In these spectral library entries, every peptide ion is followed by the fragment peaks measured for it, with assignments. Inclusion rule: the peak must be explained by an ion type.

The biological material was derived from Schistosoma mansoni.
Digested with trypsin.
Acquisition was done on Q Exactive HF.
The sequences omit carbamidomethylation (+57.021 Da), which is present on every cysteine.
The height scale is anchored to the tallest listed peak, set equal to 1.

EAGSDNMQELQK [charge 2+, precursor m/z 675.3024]
1149.521:0.667 "y_10"
1005.469:0.630 "y_8"
988.439:0.225 "y_8-NH3"
890.441:0.645 "y_7"
776.398:0.583 "y_6"
687.239:0.163 "b_7-H2O"
645.356:0.693 "y_5"
628.327:0.275 "y_5-NH3"
556.201:0.252 "b_6-H2O"
517.299:0.737 "y_4"
499.289:0.229 "y_4-H2O"
388.256:0.526 "y_3"
327.130:0.179 "b_4-H2O"
275.171:0.385 "y_2"
258.144:0.746 "y_2-NH3"
258.109:0.240 "b_3"
257.160:0.209 "y_2-H2O"
242.149:0.145 "int LQ"
240.097:0.140 "b_3-H2O"
216.097:0.173 "int AGS"
201.087:0.242 "b_2"
183.076:1.000 "b_2-H2O"
173.091:0.950 "a_2"
147.113:0.788 "y_1"
145.060:0.171 "int GS"
130.086:0.575 "y_1-NH3"
129.102:0.667 "y_1-H2O"
117.066:0.425 "int GS-CO"
102.055:0.171 "a_1"
101.071:0.140 "immonium Q"
Match confidence: very strong

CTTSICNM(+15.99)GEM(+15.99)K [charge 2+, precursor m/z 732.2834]
1138.483:0.289 "y_10-CH4SO"
1101.448:0.322 "y_9"
1014.409:0.238 "y_8"
950.404:0.312 "y_8-CH4SO"
901.321:0.611 "y_7"
837.320:1.000 "b_7"
345.123:0.113 "b_3-H2O"
294.149:0.163 "y_2"
262.085:0.500 "b_2"
244.075:0.126 "b_2-H2O"
234.090:0.523 "a_2"
133.043:0.244 "a_1"
129.102:0.122 "y_1-H2O"
Match confidence: very strong